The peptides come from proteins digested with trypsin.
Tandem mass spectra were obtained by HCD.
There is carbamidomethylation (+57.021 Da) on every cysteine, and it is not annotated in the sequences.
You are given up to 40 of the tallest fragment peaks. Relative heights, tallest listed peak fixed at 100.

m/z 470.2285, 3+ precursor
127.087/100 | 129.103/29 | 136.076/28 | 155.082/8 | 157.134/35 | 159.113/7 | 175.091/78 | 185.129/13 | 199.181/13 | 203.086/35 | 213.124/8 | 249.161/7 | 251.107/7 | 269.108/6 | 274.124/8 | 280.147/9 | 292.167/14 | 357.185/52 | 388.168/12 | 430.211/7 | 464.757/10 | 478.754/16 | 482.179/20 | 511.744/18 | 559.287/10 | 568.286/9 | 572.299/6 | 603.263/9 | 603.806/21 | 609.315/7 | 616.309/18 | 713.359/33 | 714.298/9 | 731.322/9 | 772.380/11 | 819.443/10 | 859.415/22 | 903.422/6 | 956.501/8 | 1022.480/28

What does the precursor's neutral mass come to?
1407.664 Da, the result of (m/z minus 1.00728) times 3.

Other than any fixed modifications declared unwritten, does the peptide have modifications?
None to report.

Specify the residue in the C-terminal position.
Threonine, T.

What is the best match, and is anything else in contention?
* AMAIYKQSQHMT	0.99

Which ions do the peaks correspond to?
Imm-Y = 136.076, internal AI-CO = 157.134, a2 = 175.091, internal AI = 185.129, b2 = 203.086, y2 = 251.107, internal HM = 269.108, b3 = 274.124, internal YK = 292.167, y3 = 388.168, y7++ = 430.211, y8++ = 511.744, y9++ = 568.286, y5 = 603.263, y10++ = 603.806, y6-NH3 = 714.298, y6 = 731.322, y7 = 859.415, y8 = 1022.480

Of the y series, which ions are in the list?
y2, y3, y5, y6, y7, y8, y9 and y10.

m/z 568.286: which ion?
m/z 568.286 represents y9++, namely the last 9 residues (IYKQSQHMT), charge 2+.